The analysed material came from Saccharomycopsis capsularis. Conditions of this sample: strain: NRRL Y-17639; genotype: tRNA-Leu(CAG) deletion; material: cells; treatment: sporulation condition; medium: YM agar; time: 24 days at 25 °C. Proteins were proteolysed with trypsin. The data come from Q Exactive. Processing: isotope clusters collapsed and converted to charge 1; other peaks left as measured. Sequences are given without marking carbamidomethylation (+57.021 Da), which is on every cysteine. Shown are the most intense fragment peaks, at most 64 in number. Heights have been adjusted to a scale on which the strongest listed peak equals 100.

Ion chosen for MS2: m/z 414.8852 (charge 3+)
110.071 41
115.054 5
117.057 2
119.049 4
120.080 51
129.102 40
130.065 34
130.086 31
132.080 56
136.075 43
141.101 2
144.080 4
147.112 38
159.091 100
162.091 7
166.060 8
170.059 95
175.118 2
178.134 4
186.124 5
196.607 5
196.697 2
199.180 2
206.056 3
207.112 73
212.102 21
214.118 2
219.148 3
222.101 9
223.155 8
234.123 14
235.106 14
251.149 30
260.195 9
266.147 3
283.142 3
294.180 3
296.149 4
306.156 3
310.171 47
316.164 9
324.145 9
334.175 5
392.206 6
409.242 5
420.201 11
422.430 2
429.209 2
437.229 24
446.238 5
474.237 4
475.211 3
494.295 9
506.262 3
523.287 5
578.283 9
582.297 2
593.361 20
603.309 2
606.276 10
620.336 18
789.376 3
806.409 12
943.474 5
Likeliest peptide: WLHWPNVYK, 0.99
Mods: none
Intensity explained: 41%
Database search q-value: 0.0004
Protein match: C-5 sterol desaturase (DASC09_022810, A0AAV5QJU5)
Position in protein: 216-224
Measured neutral mass: 1241.634 Da
Residues the ladder does not order: W1-L2
Fragment assignments:
  110.071 imm(H)
  129.102 y1-H2O
  130.086 y1-NH3
  136.075 imm(Y)
  147.112 y1
  159.091 imm(W)
  310.171 y2
  409.242 y3
  437.229 b3
  506.262 y4-NH3
  523.287 y4
  603.309 y5-NH3
  620.336 y5
  789.376 y6-NH3
  806.409 y6
  943.474 y7